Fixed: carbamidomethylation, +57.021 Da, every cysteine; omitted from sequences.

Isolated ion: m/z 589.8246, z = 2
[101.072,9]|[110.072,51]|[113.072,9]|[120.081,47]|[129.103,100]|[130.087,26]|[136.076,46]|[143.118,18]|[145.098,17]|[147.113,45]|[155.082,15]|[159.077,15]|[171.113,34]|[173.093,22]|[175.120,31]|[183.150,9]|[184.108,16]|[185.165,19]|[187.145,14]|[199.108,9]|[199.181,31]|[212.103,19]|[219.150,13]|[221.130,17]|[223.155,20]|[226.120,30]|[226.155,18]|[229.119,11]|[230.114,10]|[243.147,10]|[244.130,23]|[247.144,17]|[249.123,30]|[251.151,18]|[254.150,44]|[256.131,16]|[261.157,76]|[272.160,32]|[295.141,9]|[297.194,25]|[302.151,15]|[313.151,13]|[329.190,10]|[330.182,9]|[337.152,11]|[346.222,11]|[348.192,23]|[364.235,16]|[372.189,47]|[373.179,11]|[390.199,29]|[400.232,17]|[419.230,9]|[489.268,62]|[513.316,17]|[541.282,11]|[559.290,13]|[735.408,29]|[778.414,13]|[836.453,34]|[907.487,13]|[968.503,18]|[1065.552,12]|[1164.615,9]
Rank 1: LGTATFVVENK [very strong]
PTMs: none
Molecular formula: C53H87N13O17
Mass error: +0.3 ppm
Share of listed intensity explained: 51%
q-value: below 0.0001
Protein: DNA-directed RNA polymerase subunit (NCU01638, F5HFM2)
Protein positions: 1537-1547
Assigned peaks: y1 at 147.113, y2 at 261.157, y3 at 390.199, y4 at 489.268, y6 at 735.408, y7 at 836.453, y8 at 907.487, y10 at 1065.552, b2 at 171.113, b3 at 272.160, y1-18 at 129.103, y1-17 at 130.087, y2-18 at 243.147, y2-17 at 244.130, y3-18 at 372.189, b3-18 at 254.150, a2 at 143.118, internal GTA-18 at 212.103, internal GTA at 230.114, internal TFV-18 at 330.182, internal TFV at 348.192, internal ATFV at 419.230, imm F at 120.081

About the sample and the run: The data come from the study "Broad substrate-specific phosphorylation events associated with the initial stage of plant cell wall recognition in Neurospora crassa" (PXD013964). The sample was taken from Neurospora crassa. Experimental condition: strain: FGSC 2489; genotype: wild type; medium: Vogel's salts, pre-grown on 2% sucrose; treatment: cellobiose; dose: 0.5%; time: 2 minute. Digestion: trypsin. Acquisition instrument: Q Exactive.